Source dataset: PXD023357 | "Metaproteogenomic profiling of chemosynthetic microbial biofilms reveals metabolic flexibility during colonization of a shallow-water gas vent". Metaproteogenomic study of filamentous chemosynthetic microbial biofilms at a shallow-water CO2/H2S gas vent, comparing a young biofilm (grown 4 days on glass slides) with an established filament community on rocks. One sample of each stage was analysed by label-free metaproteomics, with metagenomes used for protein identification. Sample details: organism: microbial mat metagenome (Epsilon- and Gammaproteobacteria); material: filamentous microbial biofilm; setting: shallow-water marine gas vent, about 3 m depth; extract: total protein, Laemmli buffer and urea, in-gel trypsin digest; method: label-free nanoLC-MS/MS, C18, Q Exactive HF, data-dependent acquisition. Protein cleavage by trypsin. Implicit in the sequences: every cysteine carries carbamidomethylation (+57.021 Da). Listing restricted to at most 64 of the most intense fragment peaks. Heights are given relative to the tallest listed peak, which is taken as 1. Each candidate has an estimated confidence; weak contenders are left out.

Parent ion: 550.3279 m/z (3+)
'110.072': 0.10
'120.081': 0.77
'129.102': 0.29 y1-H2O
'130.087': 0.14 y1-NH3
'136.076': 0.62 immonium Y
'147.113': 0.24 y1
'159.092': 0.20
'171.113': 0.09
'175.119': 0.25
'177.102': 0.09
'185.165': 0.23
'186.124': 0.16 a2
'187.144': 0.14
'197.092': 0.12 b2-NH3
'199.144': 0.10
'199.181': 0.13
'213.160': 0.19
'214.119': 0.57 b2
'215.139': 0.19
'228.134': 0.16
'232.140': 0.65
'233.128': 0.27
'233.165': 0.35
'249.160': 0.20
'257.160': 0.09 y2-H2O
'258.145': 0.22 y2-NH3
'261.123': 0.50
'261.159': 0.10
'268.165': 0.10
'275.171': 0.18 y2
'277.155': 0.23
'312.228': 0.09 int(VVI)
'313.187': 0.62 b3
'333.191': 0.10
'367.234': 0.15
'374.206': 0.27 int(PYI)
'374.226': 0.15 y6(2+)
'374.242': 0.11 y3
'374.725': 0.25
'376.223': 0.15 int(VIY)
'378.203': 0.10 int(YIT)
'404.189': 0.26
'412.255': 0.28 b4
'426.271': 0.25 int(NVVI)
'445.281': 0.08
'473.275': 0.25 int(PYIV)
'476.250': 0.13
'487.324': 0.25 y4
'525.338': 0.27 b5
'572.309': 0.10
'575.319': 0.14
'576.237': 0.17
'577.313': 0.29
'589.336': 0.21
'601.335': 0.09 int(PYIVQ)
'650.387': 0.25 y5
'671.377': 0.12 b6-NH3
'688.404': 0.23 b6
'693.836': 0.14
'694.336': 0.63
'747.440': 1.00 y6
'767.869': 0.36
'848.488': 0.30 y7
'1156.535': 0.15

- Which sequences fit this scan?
  VNVVIYITPYIVQK 99%